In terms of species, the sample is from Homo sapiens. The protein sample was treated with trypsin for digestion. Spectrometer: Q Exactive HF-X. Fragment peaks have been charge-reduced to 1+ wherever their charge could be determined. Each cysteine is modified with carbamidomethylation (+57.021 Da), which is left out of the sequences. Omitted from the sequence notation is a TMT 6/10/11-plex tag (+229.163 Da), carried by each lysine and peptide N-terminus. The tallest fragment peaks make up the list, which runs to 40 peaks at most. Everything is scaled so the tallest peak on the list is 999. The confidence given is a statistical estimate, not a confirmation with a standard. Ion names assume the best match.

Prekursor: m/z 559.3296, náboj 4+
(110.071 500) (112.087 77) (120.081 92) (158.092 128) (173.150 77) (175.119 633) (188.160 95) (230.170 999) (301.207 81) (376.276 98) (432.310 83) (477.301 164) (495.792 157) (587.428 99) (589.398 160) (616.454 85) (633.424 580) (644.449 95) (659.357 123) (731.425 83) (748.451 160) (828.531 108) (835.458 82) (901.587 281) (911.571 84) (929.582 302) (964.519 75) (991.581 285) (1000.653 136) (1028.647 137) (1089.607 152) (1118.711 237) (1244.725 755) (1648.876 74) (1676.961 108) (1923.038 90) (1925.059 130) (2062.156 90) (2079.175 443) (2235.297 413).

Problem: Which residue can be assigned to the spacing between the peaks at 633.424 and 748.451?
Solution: Gap: 115.027 | Match: aspartate (D) | Residue mass: 115.027

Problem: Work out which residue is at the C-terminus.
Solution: R, arginine.

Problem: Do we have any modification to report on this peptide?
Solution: No, nothing to report.

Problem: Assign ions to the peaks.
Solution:
mz,ion
175.119,y1
633.424,y3
748.451,y4
495.792,y6 2+
587.428,b1
644.449,b2
828.531,b4
929.582,b5
1028.647,b6
1244.725,b8
158.092,y1-NH3
731.425,y4-NH3
911.571,b5-H2O
616.454,a2
901.587,a5
1000.653,a6
112.087,immonium R-NH3
230.170,whole tag

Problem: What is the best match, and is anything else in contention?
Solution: {"KGPSTVTDLEDTKR": "99%"}